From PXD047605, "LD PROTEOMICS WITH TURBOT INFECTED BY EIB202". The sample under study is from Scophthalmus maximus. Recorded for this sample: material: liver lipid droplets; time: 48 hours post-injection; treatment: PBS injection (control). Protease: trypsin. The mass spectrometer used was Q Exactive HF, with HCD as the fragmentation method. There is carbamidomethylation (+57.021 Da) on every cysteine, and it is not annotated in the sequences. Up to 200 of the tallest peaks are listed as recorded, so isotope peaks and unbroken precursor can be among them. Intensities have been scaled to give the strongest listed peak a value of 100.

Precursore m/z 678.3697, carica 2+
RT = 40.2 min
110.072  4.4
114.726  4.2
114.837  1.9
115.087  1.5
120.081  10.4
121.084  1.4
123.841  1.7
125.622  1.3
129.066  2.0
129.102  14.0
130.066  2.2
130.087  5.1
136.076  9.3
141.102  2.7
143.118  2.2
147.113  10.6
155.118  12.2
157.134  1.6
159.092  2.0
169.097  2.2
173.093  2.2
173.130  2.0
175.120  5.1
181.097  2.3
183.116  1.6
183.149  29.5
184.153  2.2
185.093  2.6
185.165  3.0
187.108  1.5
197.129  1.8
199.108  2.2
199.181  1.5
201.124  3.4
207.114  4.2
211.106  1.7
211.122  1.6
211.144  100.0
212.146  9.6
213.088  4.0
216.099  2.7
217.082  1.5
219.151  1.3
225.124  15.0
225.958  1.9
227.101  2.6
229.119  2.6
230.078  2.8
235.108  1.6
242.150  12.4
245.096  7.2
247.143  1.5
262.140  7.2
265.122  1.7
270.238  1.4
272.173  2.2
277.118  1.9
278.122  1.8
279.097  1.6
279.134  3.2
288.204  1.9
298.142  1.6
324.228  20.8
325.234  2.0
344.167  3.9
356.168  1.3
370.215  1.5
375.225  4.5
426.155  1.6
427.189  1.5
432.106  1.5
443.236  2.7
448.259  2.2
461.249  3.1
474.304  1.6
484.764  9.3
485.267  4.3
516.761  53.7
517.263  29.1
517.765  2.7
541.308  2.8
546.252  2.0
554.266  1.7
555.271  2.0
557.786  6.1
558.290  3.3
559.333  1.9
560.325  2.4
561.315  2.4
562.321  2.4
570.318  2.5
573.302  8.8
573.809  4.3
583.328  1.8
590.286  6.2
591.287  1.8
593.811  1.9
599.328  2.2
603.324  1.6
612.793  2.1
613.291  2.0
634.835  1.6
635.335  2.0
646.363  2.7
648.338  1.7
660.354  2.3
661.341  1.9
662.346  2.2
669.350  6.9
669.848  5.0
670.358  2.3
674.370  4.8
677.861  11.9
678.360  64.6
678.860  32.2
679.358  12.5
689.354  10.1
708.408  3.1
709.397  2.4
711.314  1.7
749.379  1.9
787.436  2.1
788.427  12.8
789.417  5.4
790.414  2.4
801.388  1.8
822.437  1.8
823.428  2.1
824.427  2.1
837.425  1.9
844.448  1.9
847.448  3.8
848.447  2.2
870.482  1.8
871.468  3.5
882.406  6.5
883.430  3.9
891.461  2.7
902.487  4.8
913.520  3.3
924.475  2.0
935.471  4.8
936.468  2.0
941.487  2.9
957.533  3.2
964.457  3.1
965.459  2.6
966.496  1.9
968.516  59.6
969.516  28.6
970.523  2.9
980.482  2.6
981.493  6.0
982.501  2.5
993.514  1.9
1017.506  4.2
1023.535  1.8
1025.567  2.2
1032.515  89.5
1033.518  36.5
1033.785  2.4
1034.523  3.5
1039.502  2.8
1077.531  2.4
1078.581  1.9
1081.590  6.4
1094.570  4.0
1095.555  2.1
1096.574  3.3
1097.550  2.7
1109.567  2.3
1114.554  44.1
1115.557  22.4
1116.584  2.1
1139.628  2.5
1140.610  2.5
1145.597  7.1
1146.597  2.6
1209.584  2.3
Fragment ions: 175.120: y1 +R | 461.249: y4 +QTG | 590.286: y5 +E | 689.354: y6 +V | 788.427: y7 +V | 935.471: y8 +M(ox) | 1032.515: y9 +P | 516.761: y9^2 | 1145.597: y10 +I | 573.302: y10^2 | 211.144: b2 +PL | 324.228: b3 +I | 443.236: y4-18 | 871.468: y8-64 | 968.516: y9-64 | 484.764: y9-64^2 | 541.308: y10-64^2 | 183.149: a2 | 201.124: internal-VE-28 | 211.106: internal-VE-18 | 229.119: internal-VE | 245.096: internal-PM(ox) | 344.167: internal-PM(ox)V | 184.153: a2 iso1 | 212.146: b2 iso1 | 325.234: b3 iso1 | 485.267: y9-64^2 iso1 | 517.263: y9^2 iso1 | 517.765: y9^2 iso2 | 573.809: y10^2 iso1 | 591.287: y5 iso1 | 936.468: y8 iso1 | 969.516: y9-64 iso1 | 970.523: y9-64 iso2 | 1033.518: y9 iso1 | 1034.523: y9 iso2 | 1146.597: y10 iso1
Suggested sequence: PLIPM(ox)VVEQTGR
Match confidence: high
Mods: oxidation on M5
Chemical formula: C59H102N16O18S
Theoretical neutral mass: 1354.7279 Da
Intensity explained: 49%
Protein's organism: Scophthalmus maximus
Precursor neutral mass: 1354.725 Da
Termini: one end was not made by the enzyme